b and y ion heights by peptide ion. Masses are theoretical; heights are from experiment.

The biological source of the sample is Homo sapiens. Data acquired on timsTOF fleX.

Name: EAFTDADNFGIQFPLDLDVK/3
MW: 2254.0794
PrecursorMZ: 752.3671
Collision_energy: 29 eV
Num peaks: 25
361.208 47 y(3)
400.232 41 y(7)^2
473.766 46 y(8)^2
474.292 38 y(4)
537.795 45 y(9)^2
564.230 52 b(5)
589.319 7 y(5)
594.337 48 y(10)^2
622.848 34 y(11)^2
635.267 63 b(6)
696.382 31 y(12)^2
702.403 25 y(6)
753.404 100 y(13)^2
799.456 70 y(7)
846.436 53 y(15)^2
864.337 20 b(8)
946.524 66 y(8)
954.473 38 y(17)^2
1011.405 38 b(9)
1068.427 6 b(10)
1074.583 23 y(9)
1181.511 40 b(11)
1187.667 41 y(10)
1244.688 28 y(11)
1309.570 14 b(12)

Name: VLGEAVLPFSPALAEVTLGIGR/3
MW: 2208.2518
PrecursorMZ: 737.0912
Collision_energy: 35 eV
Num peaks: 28
270.181 50 b(3)
345.224 19 y(3)
399.224 39 b(4)
402.246 55 y(4)
422.748 85 y(8)^2
470.261 53 b(5)
515.330 47 y(5)
569.329 59 b(6)
598.854 65 y(12)^2
616.378 60 y(6)
642.370 56 y(13)^2
682.413 85 b(7)
715.446 88 y(7)
764.430 48 y(15)^2
779.466 34 b(8)
820.972 17 y(16)^2
844.489 100 y(8)
906.025 42 y(18)^2
915.526 69 y(9)
926.535 18 b(9)
970.546 17 y(19)^2
1013.567 72 b(10)
1028.610 26 y(10)
1099.647 17 y(11)
1181.656 10 b(12)
1196.700 31 y(12)
1294.741 22 b(13)
1365.778 34 b(14)

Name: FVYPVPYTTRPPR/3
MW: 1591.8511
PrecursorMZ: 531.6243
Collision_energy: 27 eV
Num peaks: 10
247.144 16 b(2)
410.207 26 b(3)
494.272 32 y(8)^2
543.806 36 y(9)^2
592.333 63 y(10)^2
673.864 100 y(11)^2
723.399 26 y(12)^2
727.421 19 y(6)
890.484 30 y(7)
987.537 19 y(8)

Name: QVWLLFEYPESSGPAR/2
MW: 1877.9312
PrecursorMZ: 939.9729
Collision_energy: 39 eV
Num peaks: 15
343.209 34 y(3)
400.230 47 y(4)
414.214 48 b(3)
487.262 45 y(5)
527.298 62 b(4)
574.294 44 y(6)
640.382 100 b(5)
787.450 20 b(6)
800.390 36 y(8)
916.493 33 b(7)
963.453 32 y(9)
1079.556 19 b(8)
1092.496 53 y(10)
1239.564 37 y(11)
1352.648 28 y(12)